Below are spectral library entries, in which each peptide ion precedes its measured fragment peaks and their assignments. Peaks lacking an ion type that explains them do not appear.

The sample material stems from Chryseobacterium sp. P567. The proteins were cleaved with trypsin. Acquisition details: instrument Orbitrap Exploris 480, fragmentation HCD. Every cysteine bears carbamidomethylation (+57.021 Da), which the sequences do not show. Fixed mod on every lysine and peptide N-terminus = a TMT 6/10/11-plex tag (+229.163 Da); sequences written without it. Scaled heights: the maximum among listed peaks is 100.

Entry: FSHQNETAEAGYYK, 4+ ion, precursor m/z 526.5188
* mass_to_charge 110.071 | rel_int 13.11 | label imm(H)
* mass_to_charge 120.081 | rel_int 1.97 | label imm(F)
* mass_to_charge 136.075 | rel_int 100.00 | label imm(Y)
* mass_to_charge 173.092 | rel_int 1.48 | label internal-TA
* mass_to_charge 230.170 | rel_int 16.26 | label cleaved tag
* mass_to_charge 244.093 | rel_int 2.08 | label internal-NE
* mass_to_charge 270.173 | rel_int 3.77 | label y2(2+)
* mass_to_charge 365.198 | rel_int 6.90 | label b4(2+)
* mass_to_charge 376.275 | rel_int 53.86 | label y1
* mass_to_charge 422.219 | rel_int 9.93 | label b5(2+)
* mass_to_charge 464.271 | rel_int 3.47 | label b2
* mass_to_charge 478.231 | rel_int 3.19 | label b6-17(2+)
* mass_to_charge 486.740 | rel_int 22.44 | label b6(2+)
* mass_to_charge 528.258 | rel_int 21.11 | label b7-18(2+)
* mass_to_charge 537.264 | rel_int 15.20 | label b7(2+)
* mass_to_charge 539.338 | rel_int 44.04 | label y2
* mass_to_charge 563.776 | rel_int 8.10 | label b8-18(2+)
* mass_to_charge 572.783 | rel_int 10.74 | label b8(2+)
* mass_to_charge 601.326 | rel_int 8.57 | label b3
* mass_to_charge 628.300 | rel_int 2.96 | label b9-18(2+)
* mass_to_charge 628.798 | rel_int 3.82 | label b9-18(2+)+i
* mass_to_charge 637.303 | rel_int 10.54 | label b9(2+)
* mass_to_charge 637.804 | rel_int 11.85 | label b9(2+)+i
* mass_to_charge 672.826 | rel_int 4.82 | label b10(2+)
* mass_to_charge 702.405 | rel_int 3.84 | label y3
* mass_to_charge 729.389 | rel_int 6.23 | label b4
* mass_to_charge 759.425 | rel_int 3.66 | label y4
* mass_to_charge 843.434 | rel_int 2.28 | label b5
* mass_to_charge 972.471 | rel_int 2.44 | label b6
Estimated probability: 0.99

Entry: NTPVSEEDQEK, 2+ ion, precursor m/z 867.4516
* mass_to_charge 230.170 | rel_int 100.00 | label cleaved tag
* mass_to_charge 316.218 | rel_int 11.77 | label a1
* mass_to_charge 344.213 | rel_int 60.93 | label b1
* mass_to_charge 376.275 | rel_int 33.73 | label y1
* mass_to_charge 417.266 | rel_int 35.51 | label a2
* mass_to_charge 445.261 | rel_int 52.97 | label b2
* mass_to_charge 505.319 | rel_int 8.31 | label y2
* mass_to_charge 613.385 | rel_int 4.79 | label a4
* mass_to_charge 616.358 | rel_int 6.29 | label y3-17
* mass_to_charge 633.378 | rel_int 31.03 | label y3
* mass_to_charge 641.382 | rel_int 12.93 | label b4
* mass_to_charge 728.411 | rel_int 7.48 | label b5
* mass_to_charge 748.404 | rel_int 7.72 | label y4
* mass_to_charge 877.450 | rel_int 5.41 | label y5
* mass_to_charge 986.507 | rel_int 4.13 | label b7
* mass_to_charge 1101.530 | rel_int 6.14 | label b8
* mass_to_charge 1289.633 | rel_int 6.77 | label y9
Estimated probability: 0.99

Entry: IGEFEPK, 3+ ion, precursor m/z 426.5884
* mass_to_charge 120.081 | rel_int 77.59 | label imm(F)
* mass_to_charge 230.170 | rel_int 22.44 | label cleaved tag
* mass_to_charge 237.168 | rel_int 44.60 | label y2(2+)
* mass_to_charge 249.123 | rel_int 1.42 | label internal-EF-28
* mass_to_charge 277.118 | rel_int 3.21 | label internal-EF
* mass_to_charge 315.259 | rel_int 5.36 | label a1
* mass_to_charge 343.254 | rel_int 9.05 | label b1
* mass_to_charge 376.275 | rel_int 47.19 | label y1
* mass_to_charge 400.275 | rel_int 13.09 | label b2
* mass_to_charge 473.328 | rel_int 100.00 | label y2
* mass_to_charge 501.323 | rel_int 21.37 | label a3
* mass_to_charge 529.317 | rel_int 96.39 | label b3
* mass_to_charge 584.360 | rel_int 7.28 | label y3-18
* mass_to_charge 602.369 | rel_int 1.09 | label y3
* mass_to_charge 648.391 | rel_int 21.26 | label a4
* mass_to_charge 658.378 | rel_int 1.14 | label b4-18
* mass_to_charge 676.386 | rel_int 37.65 | label b4
* mass_to_charge 777.433 | rel_int 6.81 | label a5
* mass_to_charge 805.427 | rel_int 6.82 | label b5
Estimated probability: 0.98

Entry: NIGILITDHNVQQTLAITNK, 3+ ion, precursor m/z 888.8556
* mass_to_charge 110.071 | rel_int 94.43 | label imm(H)
* mass_to_charge 225.098 | rel_int 4.32 | label internal-DH-28
* mass_to_charge 230.170 | rel_int 47.24 | label cleaved tag
* mass_to_charge 252.109 | rel_int 10.71 | label internal-HN
* mass_to_charge 253.093 | rel_int 4.50 | label internal-DH
* mass_to_charge 342.176 | rel_int 3.04 | label internal-NVQ
* mass_to_charge 344.213 | rel_int 17.09 | label b1
* mass_to_charge 351.178 | rel_int 3.82 | label internal-HNV
* mass_to_charge 367.136 | rel_int 4.08 | label internal-DHN
* mass_to_charge 376.275 | rel_int 24.34 | label y1
* mass_to_charge 429.302 | rel_int 5.86 | label a2
* mass_to_charge 457.297 | rel_int 13.28 | label b2
* mass_to_charge 468.183 | rel_int 6.34 | label internal-TDHN
* mass_to_charge 490.318 | rel_int 26.54 | label y2
* mass_to_charge 514.318 | rel_int 14.51 | label b3
* mass_to_charge 591.366 | rel_int 71.68 | label y3
* mass_to_charge 599.405 | rel_int 7.14 | label a4
* mass_to_charge 603.855 | rel_int 43.99 | label b9(2+)
* mass_to_charge 627.402 | rel_int 37.82 | label b4
* mass_to_charge 651.872 | rel_int 7.58 | label b10-18(2+)
* mass_to_charge 652.369 | rel_int 9.01 | label b10-17(2+)
* mass_to_charge 660.877 | rel_int 100.00 | label b10(2+)
* mass_to_charge 701.407 | rel_int 4.04 | label b11-18(2+)
* mass_to_charge 704.450 | rel_int 43.80 | label y4
* mass_to_charge 710.411 | rel_int 43.70 | label b11(2+)
* mass_to_charge 740.486 | rel_int 43.75 | label b5
* mass_to_charge 765.929 | rel_int 6.94 | label b12-17(2+)
* mass_to_charge 774.439 | rel_int 28.15 | label b12(2+)
* mass_to_charge 775.490 | rel_int 52.29 | label y5
* mass_to_charge 829.957 | rel_int 5.56 | label b13-17(2+)
* mass_to_charge 838.468 | rel_int 13.92 | label b13(2+)
* mass_to_charge 853.569 | rel_int 27.34 | label b6
* mass_to_charge 879.987 | rel_int 23.84 | label b14-18(2+)
* mass_to_charge 937.028 | rel_int 6.64 | label b15-17(2+)
* mass_to_charge 945.529 | rel_int 3.14 | label b15(2+)
* mass_to_charge 946.036 | rel_int 4.93 | label b15(2+)+i
* mass_to_charge 954.618 | rel_int 12.08 | label b7
* mass_to_charge 981.054 | rel_int 5.85 | label b16(2+)
* mass_to_charge 981.555 | rel_int 8.46 | label b16(2+)+i
* mass_to_charge 989.617 | rel_int 32.67 | label y7
* mass_to_charge 1069.644 | rel_int 63.57 | label b8
* mass_to_charge 1100.652 | rel_int 9.27 | label y8-17
* mass_to_charge 1117.676 | rel_int 22.92 | label y8
* mass_to_charge 1206.706 | rel_int 5.23 | label b9
* mass_to_charge 1228.712 | rel_int 9.34 | label y9-17
* mass_to_charge 1245.735 | rel_int 22.60 | label y9
* mass_to_charge 1320.747 | rel_int 5.02 | label b10
* mass_to_charge 1344.801 | rel_int 8.39 | label y10
* mass_to_charge 1458.843 | rel_int 3.68 | label y11
Estimated probability: 0.99

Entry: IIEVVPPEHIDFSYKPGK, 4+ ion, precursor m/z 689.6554
* mass_to_charge 110.071 | rel_int 59.18 | label imm(H)
* mass_to_charge 120.081 | rel_int 6.50 | label imm(F)
* mass_to_charge 136.076 | rel_int 2.62 | label imm(Y)
* mass_to_charge 195.113 | rel_int 4.21 | label internal-PP
* mass_to_charge 223.155 | rel_int 8.73 | label internal-HI-28
* mass_to_charge 227.103 | rel_int 2.10 | label internal-PE
* mass_to_charge 230.170 | rel_int 31.54 | label cleaved tag
* mass_to_charge 243.134 | rel_int 2.56 | label internal-IE
* mass_to_charge 249.098 | rel_int 4.39 | label internal-EH-18
* mass_to_charge 251.150 | rel_int 5.75 | label internal-HI
* mass_to_charge 267.109 | rel_int 7.74 | label internal-EH
* mass_to_charge 315.259 | rel_int 6.57 | label a1
* mass_to_charge 324.155 | rel_int 15.66 | label internal-PPE
* mass_to_charge 343.254 | rel_int 14.77 | label b1
* mass_to_charge 364.162 | rel_int 7.43 | label internal-PEH
* mass_to_charge 366.177 | rel_int 2.73 | label internal-HID
* mass_to_charge 376.276 | rel_int 9.52 | label y1
* mass_to_charge 433.298 | rel_int 4.34 | label y2
* mass_to_charge 444.307 | rel_int 6.76 | label y4(2+)
* mass_to_charge 456.338 | rel_int 12.25 | label b2
* mass_to_charge 461.214 | rel_int 10.05 | label internal-PPEH
* mass_to_charge 477.246 | rel_int 2.14 | label internal-PEHI
* mass_to_charge 525.840 | rel_int 6.32 | label y5(2+)
* mass_to_charge 530.350 | rel_int 49.90 | label y3
* mass_to_charge 550.651 | rel_int 6.83 | label y10(3+)
* mass_to_charge 557.386 | rel_int 3.57 | label a3
* mass_to_charge 569.355 | rel_int 12.45 | label y6(2+)
* mass_to_charge 574.301 | rel_int 3.48 | label internal-PPEHI
* mass_to_charge 585.381 | rel_int 68.85 | label b3
* mass_to_charge 592.271 | rel_int 3.51 | label internal-PEHID
* mass_to_charge 622.365 | rel_int 5.43 | label b9(2+)
* mass_to_charge 622.868 | rel_int 6.60 | label b9(2+)+i
* mass_to_charge 626.018 | rel_int 6.23 | label y12(3+)
* mass_to_charge 642.889 | rel_int 27.81 | label y7(2+)
* mass_to_charge 643.391 | rel_int 29.59 | label y7(2+)+i
* mass_to_charge 656.454 | rel_int 9.08 | label a4
* mass_to_charge 658.369 | rel_int 32.37 | label y13(3+)
* mass_to_charge 684.449 | rel_int 100.00 | label b4
* mass_to_charge 700.402 | rel_int 46.73 | label y8(2+)
* mass_to_charge 700.904 | rel_int 54.98 | label y8(2+)+i
* mass_to_charge 736.426 | rel_int 2.59 | label b11(2+)
* mass_to_charge 736.922 | rel_int 4.43 | label b11(2+)+i
* mass_to_charge 755.430 | rel_int 2.66 | label internal-FSYK
* mass_to_charge 755.523 | rel_int 6.34 | label a5
* mass_to_charge 756.945 | rel_int 30.00 | label y9(2+)
* mass_to_charge 757.446 | rel_int 39.48 | label y9(2+)+i
* mass_to_charge 783.517 | rel_int 90.28 | label b5
* mass_to_charge 825.473 | rel_int 14.34 | label y10(2+)
* mass_to_charge 825.974 | rel_int 22.99 | label y10(2+)+i
* mass_to_charge 881.487 | rel_int 3.02 | label y11-17(2+)
* mass_to_charge 887.607 | rel_int 4.06 | label y4
* mass_to_charge 889.993 | rel_int 5.47 | label y11(2+)
* mass_to_charge 890.497 | rel_int 10.35 | label y11(2+)+i
* mass_to_charge 938.522 | rel_int 14.64 | label y12(2+)
* mass_to_charge 987.048 | rel_int 10.50 | label y13(2+)
* mass_to_charge 1050.671 | rel_int 2.42 | label y5
* mass_to_charge 1106.666 | rel_int 7.90 | label b8
* mass_to_charge 1137.708 | rel_int 3.48 | label y6
* mass_to_charge 1284.773 | rel_int 3.64 | label y7
* mass_to_charge 1399.799 | rel_int 3.69 | label y8
* mass_to_charge 1400.801 | rel_int 4.75 | label y8+i
Estimated probability: 0.99